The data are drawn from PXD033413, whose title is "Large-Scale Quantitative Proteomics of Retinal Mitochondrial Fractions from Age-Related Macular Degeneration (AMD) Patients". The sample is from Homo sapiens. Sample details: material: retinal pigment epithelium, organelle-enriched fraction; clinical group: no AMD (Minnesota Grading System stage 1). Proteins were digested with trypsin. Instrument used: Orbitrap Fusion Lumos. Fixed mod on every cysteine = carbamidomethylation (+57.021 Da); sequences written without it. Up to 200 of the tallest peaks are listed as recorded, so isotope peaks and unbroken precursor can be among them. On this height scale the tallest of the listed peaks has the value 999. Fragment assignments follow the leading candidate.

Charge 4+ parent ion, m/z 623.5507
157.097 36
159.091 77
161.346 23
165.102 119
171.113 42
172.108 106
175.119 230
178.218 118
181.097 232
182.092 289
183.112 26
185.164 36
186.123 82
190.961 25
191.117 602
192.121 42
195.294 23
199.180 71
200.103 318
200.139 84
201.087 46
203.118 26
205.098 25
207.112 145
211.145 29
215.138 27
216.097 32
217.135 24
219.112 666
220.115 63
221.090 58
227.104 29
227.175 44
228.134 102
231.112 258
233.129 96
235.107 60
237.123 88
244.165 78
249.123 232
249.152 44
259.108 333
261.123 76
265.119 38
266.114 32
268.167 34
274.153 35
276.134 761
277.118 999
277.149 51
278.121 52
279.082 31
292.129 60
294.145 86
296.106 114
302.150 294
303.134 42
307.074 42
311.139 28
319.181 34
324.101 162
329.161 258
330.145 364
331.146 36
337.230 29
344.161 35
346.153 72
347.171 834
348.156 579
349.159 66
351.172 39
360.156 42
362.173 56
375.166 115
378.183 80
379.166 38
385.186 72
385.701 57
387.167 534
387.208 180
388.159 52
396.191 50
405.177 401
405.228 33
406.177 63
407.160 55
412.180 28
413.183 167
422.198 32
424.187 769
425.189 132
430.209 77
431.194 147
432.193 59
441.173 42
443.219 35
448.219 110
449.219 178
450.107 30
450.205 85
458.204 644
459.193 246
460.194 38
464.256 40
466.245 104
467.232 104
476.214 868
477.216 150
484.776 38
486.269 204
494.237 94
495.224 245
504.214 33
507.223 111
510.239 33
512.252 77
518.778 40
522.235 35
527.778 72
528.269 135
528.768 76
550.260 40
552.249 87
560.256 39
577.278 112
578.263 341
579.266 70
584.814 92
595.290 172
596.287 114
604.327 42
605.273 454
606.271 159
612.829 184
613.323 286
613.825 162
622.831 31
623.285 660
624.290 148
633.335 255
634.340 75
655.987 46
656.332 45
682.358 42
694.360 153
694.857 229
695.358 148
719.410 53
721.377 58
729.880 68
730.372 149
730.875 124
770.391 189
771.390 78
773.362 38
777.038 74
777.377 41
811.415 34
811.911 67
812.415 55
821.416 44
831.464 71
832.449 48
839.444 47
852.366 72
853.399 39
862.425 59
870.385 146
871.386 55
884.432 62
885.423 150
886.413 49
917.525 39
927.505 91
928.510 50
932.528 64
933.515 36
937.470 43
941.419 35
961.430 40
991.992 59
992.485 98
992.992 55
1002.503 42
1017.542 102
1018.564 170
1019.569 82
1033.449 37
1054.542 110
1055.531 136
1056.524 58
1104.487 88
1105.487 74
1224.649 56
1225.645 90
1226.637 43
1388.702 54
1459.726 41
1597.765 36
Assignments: 175.119 y1 +R | 486.269 y4 +VPD | 633.335 y5 +F | 770.391 y6 +H | 385.701 y6^2+ | 884.432 y7 +N | 1054.542 y9 +GL | 527.778 y9^2+ | 1224.649 y11 +GL | 612.829 y11^2+ | 694.360 y12^2+ +Y | 729.880 y13^2+ +A | 811.415 y14^2+ +Y | 991.992 y17^2+ +PYT | 324.101 b2 +YC | 870.385 b7 | 1033.449 b8 +Y | 1104.487 b9 +A | 852.366 b7-H2O | 296.106 a2 | 634.340 y5 isotope | 694.857 y12^2+ isotope | 695.358 y12^2+ 2nd isotope | 771.390 y6 isotope | 811.911 y14^2+ isotope | 812.415 y14^2+ 2nd isotope | 871.386 b7 isotope | 1105.487 b9 isotope
Best hit: YCGKPYTYAYGLGLNHFVPDR
Probability correct: 90%
Modified residues: only the fixed ones | Monoisotopic mass: 2490.1791 Da | Bonds covered: 12 of 20 | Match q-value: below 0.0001 | Protein match: Retinoid isomerohydrolase (RPE65, Q16518) | Position in protein: 426-446 | Protein's organism: Homo sapiens | Measured neutral mass: 2490.174 Da